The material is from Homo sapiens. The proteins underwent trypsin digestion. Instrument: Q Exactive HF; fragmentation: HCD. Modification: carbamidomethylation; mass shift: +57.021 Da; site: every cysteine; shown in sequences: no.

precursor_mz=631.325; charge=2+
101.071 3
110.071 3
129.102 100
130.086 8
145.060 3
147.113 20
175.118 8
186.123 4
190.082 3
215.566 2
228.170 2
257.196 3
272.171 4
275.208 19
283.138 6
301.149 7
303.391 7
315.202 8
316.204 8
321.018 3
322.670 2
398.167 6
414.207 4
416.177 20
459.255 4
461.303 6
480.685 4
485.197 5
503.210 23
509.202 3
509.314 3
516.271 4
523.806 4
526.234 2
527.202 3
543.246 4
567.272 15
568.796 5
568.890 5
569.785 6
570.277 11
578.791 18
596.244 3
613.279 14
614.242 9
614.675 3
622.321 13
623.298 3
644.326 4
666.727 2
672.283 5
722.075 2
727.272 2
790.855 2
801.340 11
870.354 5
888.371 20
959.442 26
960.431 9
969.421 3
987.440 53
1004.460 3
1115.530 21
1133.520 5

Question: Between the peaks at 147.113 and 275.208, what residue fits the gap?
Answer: The gap equals 128.095 and corresponds to lysine (K), which has a residue mass of 128.095.

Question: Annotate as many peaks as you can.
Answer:
ion	m/z
immonium Q	101.071
y1-H2O	129.102
y1-NH3	130.086
y1	147.113
y2-H2O	257.196
y2	275.208
internal SVK	315.202
b3	414.207
y4	461.303
b4-NH3	526.234
b4	543.246
prec-H2O(2+)	622.321
b5	672.283
b6	801.340
b7-H2O	870.354
b7	888.371
a8	959.442
b8-H2O	969.421
b8	987.440
b9	1115.530

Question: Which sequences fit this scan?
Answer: {"RQEEEESVKK": "high, 99%"}

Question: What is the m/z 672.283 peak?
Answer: Peak at m/z 672.283, assigned b5: the first 5 residues (RQEEE), charge 1+.

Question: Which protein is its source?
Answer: YTH domain-containing family protein 2 (YTHDF2, Q9Y5A9), residues 563 to 572.

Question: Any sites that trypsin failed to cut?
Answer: Yes, 2: after R1 and K9.

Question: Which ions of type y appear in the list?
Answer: y1, y2 and y4.